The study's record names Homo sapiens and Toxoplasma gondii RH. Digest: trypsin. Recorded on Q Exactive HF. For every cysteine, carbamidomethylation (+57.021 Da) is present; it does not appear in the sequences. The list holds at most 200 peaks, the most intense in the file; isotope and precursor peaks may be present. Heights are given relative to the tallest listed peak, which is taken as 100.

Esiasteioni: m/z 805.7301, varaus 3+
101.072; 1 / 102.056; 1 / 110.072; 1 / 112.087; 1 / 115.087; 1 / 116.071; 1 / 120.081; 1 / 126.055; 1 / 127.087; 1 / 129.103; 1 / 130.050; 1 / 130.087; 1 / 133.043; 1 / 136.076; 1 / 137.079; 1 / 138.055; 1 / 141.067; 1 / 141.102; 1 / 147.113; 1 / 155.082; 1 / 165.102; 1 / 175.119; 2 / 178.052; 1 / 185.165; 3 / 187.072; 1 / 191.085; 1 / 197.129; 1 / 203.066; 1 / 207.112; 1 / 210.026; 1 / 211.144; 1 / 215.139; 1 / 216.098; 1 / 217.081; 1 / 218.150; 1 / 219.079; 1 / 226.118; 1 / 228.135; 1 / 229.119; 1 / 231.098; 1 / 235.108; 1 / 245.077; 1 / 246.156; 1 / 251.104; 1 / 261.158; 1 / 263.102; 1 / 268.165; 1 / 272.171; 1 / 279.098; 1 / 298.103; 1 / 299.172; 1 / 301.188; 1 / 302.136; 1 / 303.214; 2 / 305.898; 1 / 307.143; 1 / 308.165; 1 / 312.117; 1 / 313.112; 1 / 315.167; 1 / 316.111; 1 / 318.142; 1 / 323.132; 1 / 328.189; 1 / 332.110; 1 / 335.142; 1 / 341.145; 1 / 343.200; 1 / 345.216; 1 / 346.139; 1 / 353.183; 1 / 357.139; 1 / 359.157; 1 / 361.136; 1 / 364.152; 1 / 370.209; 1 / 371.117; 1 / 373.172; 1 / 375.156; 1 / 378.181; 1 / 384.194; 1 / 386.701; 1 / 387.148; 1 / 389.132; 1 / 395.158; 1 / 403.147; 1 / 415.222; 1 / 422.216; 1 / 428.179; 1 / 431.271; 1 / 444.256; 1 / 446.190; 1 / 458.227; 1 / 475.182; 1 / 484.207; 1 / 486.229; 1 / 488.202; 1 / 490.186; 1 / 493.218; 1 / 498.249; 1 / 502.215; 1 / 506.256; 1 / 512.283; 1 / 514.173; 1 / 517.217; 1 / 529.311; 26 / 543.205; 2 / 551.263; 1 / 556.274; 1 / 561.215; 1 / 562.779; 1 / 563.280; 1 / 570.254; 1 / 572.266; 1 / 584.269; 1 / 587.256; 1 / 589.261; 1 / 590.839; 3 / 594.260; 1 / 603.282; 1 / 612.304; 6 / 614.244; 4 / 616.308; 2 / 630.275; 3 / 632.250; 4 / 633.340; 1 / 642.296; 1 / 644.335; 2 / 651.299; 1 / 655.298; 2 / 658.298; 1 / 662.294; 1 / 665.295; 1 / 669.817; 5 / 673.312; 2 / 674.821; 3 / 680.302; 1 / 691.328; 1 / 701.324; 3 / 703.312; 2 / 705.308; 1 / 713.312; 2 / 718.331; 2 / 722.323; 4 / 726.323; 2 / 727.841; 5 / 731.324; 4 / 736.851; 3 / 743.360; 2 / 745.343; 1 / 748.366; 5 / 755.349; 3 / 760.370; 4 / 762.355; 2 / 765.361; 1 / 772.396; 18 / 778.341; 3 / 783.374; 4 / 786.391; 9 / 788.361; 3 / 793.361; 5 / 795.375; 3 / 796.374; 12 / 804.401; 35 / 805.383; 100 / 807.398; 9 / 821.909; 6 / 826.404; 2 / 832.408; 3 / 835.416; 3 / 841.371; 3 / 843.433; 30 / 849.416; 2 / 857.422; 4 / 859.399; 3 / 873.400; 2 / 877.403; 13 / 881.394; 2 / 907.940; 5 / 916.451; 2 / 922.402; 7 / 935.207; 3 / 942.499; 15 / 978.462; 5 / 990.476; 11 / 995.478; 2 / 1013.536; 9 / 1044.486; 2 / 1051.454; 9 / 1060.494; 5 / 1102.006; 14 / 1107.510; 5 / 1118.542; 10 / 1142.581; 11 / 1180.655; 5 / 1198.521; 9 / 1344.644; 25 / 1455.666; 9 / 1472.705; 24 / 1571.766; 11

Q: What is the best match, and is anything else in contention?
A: {"LVDSGETAAVQSDEAVAGADPEKR": "99%"}

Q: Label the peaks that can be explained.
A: 843.433: y8, 529.311: y4, 1344.644: y13, 1472.705: y14, 772.396: y7, 942.499: y9, 1102.006: y22++, 1571.766: y15, 1142.581: y11, 1455.666: b15-H2O, 1013.536: y10, 786.391: y15++, 821.909: y16++, 727.841: y14-H2O++, 907.940: y18++, 857.422: y17++, 185.165: a2, 755.349: b8-H2O, 736.851: y14++, 1044.486: y21++, 175.119: y1, 303.214: y2, 826.404: b9-H2O, 644.335: y5, 359.157: int VDSG, 563.280: y11-NH3++, 328.189: b3, 422.216: y8++, 341.145: int GADP, 373.172: int ETAA, 512.283: y4-NH3, 389.132: int DSGE, 386.701: y7++, 299.172: int AVQ, 562.779: y11-H2O++, 302.136: int VDS, 415.222: b4, 187.072: int GE, 228.135: int VQ, 231.098: int ET, 403.147: int SDEA, 203.066: int DS, 332.110: int SDE, 370.209: int AAVQ, 378.181: y7-NH3++, 245.077: int DE, 343.200: int TAAV, 216.098: int QS, 315.167: int VQS, 102.056: Imm-E, 101.072: Imm-Q, 217.081: int DE-CO, 112.087: Imm-R-NH3

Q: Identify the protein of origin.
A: Putative transmembrane protein (BN1205_091980, B6KF69, Toxoplasma gondii), residues 385 to 408.

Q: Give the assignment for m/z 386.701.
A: Peak m/z 386.701 -> y7++: the last 7 residues (GADPEKR), charge 2+.